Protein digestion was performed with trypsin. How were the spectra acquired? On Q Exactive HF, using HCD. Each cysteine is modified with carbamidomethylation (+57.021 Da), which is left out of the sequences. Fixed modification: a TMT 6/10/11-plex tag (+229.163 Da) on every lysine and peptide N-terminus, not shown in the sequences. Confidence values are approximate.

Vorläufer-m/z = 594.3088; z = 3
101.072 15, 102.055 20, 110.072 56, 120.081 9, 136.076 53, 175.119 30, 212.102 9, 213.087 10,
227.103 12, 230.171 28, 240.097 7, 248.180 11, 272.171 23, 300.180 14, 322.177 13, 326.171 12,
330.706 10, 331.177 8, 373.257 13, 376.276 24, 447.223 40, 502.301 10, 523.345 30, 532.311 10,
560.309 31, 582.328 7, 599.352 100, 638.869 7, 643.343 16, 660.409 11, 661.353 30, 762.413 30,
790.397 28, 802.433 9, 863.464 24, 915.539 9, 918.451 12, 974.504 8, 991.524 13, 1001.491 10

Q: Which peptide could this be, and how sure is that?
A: GCLTEQTYPEVVR
Match confidence: confident
Other candidates: none

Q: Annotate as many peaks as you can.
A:
Q immonium: 101.072
E immonium: 102.055
Y immonium: 136.076
y1: 175.119
int(PE): 227.103
intact tag: 230.171
y5^2: 300.180
int(PEV): 326.171
y3: 373.257
b2: 447.223
y4: 502.301
a3: 532.311
b3: 560.309
y5-NH3: 582.328
y5: 599.352
b4-H2O: 643.343
b4: 661.353
y6: 762.413
b5: 790.397
y7: 863.464
b6: 918.451
y8-NH3: 974.504
y8: 991.524
b7-H2O: 1001.491

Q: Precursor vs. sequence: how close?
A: The error is +1.0 ppm relative to the theoretical m/z of 594.3082.

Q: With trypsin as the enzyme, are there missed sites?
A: Zero.

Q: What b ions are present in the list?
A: b2, b3, b4, b5 and b6.